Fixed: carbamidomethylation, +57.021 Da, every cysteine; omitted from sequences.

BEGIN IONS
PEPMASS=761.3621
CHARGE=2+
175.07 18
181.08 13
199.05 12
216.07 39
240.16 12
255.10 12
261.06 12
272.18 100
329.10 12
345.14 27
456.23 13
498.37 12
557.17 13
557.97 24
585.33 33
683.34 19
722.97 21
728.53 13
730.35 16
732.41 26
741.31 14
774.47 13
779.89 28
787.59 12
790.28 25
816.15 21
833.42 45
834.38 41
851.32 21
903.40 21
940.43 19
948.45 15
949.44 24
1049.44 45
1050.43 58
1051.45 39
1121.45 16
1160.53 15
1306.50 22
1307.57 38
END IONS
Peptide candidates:
- SQEQTDTFLAEPR (99%)
Chemical formula: C64H100N18O25 | Calculated monoisotopic mass: 1520.7107 Da | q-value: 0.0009 | Protein: PBS lyase HEAT-like repeat (Tery_0978, Q117G5) | Residues: 26-38 | Precursor neutral mass: 1520.710 Da
Fragment assignments:
mz,ion
272.18,y2
1050.43,b9
833.42,y7
1049.44,y9
1051.45,b9 13C
216.07,b2
585.33,y5
345.14,b3
732.41,y6
790.28,b7
1306.50,y11
175.07,y1
1121.45,b10
1160.53,y10-NH3
948.45,y8
557.17,b5-NH3
456.23,b4-NH3
199.05,b2-NH3
255.10,y2-NH3

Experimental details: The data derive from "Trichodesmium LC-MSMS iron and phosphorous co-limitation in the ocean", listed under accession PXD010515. Biological source: Trichodesmium erythraeum IMS101. Experimental condition: strain: IMS101. Proteolysis: trypsin. Spectra were acquired on Orbitrap Fusion. Fragment m/z values are accurate only to about 0.5.